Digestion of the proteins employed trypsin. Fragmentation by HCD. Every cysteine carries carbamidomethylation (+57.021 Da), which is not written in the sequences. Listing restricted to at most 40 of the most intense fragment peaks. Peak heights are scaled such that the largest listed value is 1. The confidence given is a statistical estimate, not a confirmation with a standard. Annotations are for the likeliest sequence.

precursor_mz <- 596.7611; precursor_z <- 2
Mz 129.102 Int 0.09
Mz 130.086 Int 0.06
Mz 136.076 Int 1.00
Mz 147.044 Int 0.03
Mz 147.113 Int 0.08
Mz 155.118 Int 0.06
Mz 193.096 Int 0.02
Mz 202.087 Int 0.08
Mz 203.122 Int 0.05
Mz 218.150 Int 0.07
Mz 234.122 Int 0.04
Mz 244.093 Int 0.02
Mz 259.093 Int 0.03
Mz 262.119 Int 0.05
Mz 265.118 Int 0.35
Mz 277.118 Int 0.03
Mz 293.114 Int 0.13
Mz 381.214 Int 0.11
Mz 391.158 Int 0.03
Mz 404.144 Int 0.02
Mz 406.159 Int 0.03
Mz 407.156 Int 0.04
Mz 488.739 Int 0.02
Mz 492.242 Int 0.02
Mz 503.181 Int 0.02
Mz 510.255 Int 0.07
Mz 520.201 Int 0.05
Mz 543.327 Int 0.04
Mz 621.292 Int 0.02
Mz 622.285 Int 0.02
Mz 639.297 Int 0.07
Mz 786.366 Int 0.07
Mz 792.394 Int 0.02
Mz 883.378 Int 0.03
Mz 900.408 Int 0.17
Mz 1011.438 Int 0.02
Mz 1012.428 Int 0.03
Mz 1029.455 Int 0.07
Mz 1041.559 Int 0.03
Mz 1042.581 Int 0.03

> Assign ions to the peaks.
  147.113 y1 +K
  218.150 y2 +A
  381.214 y3 +Y
  510.255 y4 +E
  639.297 y5 +E
  786.366 y6 +F
  900.408 y7 +N
  1029.455 y8 +E
  293.114 b2 +YE
  407.156 b3 +N
  129.102 y1-18
  130.086 y1-17
  492.242 y4-18
  621.292 y5-18
  883.378 y7-17
  1011.438 y8-18
  1012.428 y8-17
  265.118 a2
  234.122 int. NF-28
  244.093 int. EN
  259.093 int. EE
  262.119 int. NF
  277.118 int. FE
  391.158 int. ENF
  406.159 int. FEE
  520.201 int. ENFE
  136.076 immonium Y

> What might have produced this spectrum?
1. YENFEEYAK (prob. 0.99)

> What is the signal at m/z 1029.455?
The ion y8 accounts for m/z 1029.455: the last 8 residues (ENFEEYAK), charge 1+.